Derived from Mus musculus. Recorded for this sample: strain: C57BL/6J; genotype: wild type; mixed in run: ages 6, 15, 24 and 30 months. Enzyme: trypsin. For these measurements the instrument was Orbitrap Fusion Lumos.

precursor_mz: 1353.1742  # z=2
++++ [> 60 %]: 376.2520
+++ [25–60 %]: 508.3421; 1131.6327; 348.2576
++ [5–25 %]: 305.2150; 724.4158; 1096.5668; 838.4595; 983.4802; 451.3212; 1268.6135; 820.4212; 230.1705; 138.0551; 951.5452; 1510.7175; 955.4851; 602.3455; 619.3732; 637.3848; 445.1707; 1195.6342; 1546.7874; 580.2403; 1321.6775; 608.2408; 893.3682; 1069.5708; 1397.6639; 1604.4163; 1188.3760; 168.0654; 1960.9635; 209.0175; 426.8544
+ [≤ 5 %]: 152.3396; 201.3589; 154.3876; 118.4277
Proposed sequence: [TMTpro]-APEW[Dioxidation]YIGDQNPM[Oxidation]LNSEGK[TMTpro], 50% or [TMTpro]-APEW[Dioxidation]YIGDQNP[Oxidation]MLNSEGK[TMTpro], 40%
Positional isomers that this scan does not fully resolve.
Source protein: Selenoprotein P (Selenop, P70274)
Precursor neutral mass: 2704.334 Da
Explained peaks, taking the likeliest candidate:
| m/z | ion |
|---|---|
| 305.2150 | whole tag |
| 348.2576 | a1 |
| 376.2520 | b1 |
| 445.1707 | int. PEW[Dioxidation] |
| 451.3212 | y1 |
| 508.3421 | y2 |
| 602.3455 | b3 |
| 619.3732 | y3-H2O |
| 637.3848 | y3 |
| 724.4158 | y4 |
| 820.4212 | b4 |
| 838.4595 | y5 |
| 951.5452 | y6 |
| 955.4851 | a5 |
| 983.4802 | b5 |
| 1096.5668 | b6 |
| 1131.6327 | y8-CH4SO |
| 1195.6342 | y8 |
| 1268.6135 | b8 |
| 1510.7175 | b10 |